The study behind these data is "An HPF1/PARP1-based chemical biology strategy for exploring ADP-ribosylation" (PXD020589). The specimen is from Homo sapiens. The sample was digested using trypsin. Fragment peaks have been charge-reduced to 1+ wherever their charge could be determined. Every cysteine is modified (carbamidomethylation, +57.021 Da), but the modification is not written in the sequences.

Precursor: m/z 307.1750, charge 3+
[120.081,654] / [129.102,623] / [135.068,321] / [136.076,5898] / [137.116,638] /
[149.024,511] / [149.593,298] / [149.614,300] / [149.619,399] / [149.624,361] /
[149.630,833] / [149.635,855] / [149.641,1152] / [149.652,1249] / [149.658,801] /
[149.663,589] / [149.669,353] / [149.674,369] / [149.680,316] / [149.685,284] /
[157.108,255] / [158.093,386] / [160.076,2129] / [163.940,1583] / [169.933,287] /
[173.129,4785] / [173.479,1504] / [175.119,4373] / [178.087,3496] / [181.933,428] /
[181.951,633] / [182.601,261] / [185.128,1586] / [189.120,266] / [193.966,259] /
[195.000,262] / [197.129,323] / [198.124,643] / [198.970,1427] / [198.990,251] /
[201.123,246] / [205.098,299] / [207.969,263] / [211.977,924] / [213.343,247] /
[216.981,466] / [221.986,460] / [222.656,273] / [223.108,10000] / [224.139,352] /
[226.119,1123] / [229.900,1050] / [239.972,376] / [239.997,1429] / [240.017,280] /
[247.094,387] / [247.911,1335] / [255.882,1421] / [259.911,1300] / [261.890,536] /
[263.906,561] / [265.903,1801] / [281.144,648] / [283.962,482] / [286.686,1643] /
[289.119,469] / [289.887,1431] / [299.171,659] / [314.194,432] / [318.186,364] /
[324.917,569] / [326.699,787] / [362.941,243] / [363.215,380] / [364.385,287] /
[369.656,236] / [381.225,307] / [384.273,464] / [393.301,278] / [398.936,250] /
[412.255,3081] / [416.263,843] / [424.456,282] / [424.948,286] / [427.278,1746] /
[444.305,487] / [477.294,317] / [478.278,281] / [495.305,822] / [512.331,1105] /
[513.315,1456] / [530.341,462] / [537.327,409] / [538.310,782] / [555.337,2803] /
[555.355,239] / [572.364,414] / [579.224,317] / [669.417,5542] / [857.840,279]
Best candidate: SYPQLRR
Chance of being right: 0.85
PTMs: none
Matched intensity: 36%
Backbone bonds with an ion: 4 of 6
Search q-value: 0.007
From protein: Annexin A1 (ANXA1, P04083)
Position in protein: 229-235
Species: Homo sapiens
Order not fixed by the main ion series: S1-Y2, L5-R6
Fragment assignments: 136.076 immonium Y, 157.108 y1-H2O, 158.093 y1-NH3, 175.119 y1, 222.656 y3(2+), 223.108 a2, 286.686 y4(2+), 314.194 y2-NH3, 326.699 y5-NH3(2+), 427.278 y3-NH3, 444.305 y3, 495.305 int(PQLR), 555.337 y4-NH3, 572.364 y4, 669.417 y5